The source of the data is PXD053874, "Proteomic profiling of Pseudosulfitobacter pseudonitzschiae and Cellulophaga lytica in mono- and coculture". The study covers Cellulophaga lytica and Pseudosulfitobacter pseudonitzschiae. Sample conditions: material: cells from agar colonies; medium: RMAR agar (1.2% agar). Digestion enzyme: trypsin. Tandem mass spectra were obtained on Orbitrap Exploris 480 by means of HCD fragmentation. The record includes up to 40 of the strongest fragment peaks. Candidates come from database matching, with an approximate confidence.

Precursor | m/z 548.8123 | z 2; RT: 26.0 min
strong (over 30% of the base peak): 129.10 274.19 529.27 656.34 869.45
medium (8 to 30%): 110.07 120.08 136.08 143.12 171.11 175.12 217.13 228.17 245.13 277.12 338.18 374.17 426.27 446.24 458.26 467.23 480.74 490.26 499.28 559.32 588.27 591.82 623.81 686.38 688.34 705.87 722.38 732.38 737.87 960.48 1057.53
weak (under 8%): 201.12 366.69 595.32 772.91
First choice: VKFYIGDVR (prob. 99%)
Mass error: +2.2 ppm; Intensity explained: 27%; Protein match: UDP-glucose 4-epimerase (Celly_2633, F0R9V5); Location: 54-62; Neutral mass: 1095.610 Da; Order not fixed by the main ion series: G6-D7
Fragment ions: 869.45 -> y(7); 274.19 -> y(2); 722.38 -> y(6); 120.08 -> imm F; 559.32 -> y(5); 136.08 -> imm Y; 175.12 -> y(1); 228.17 -> b(2); 499.28 -> y(8)(2+); 446.24 -> y(4)